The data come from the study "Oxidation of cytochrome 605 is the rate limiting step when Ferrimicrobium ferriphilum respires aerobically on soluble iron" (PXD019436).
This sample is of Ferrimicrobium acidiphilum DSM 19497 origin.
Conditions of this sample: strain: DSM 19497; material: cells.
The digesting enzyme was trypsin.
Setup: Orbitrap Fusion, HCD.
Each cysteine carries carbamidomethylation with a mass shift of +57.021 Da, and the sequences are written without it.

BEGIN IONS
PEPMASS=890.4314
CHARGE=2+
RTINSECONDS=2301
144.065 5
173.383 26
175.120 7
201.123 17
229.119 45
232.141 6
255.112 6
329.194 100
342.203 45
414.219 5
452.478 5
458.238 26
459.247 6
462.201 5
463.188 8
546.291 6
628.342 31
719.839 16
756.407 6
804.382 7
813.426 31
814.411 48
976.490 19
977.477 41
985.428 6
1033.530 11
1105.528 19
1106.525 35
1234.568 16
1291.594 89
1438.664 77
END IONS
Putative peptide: DLIFGQ(deam)EYGQGLEPGR
Confidence: good
Calculated mass: 1778.8475 Da; Precursor error: +0.4 ppm; Bond coverage: 13 of 15; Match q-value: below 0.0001; Protein: NADH-quinone oxidoreductase subunit 1 (nqo1, A0A0D8FWY3); Organism: Ferrimicrobium acidiphilum; Neutral mass: 1778.848 Da; Order not fixed by the main ion series: D1-L2, G11-L12
Fragment assignments: 175.120: y1 | 232.141: y2 | 329.194: y3 | 458.238: y4 | 628.342: y6 | 756.407: y7 | 813.426: y8 | 976.490: y9 | 1105.528: y10 | 1234.568: y11 | 1291.594: y12 | 1438.664: y13 | 719.839: y13++ | 229.119: b2 | 342.203: b3 | 546.291: b5 | 804.382: b7 | 201.123: a2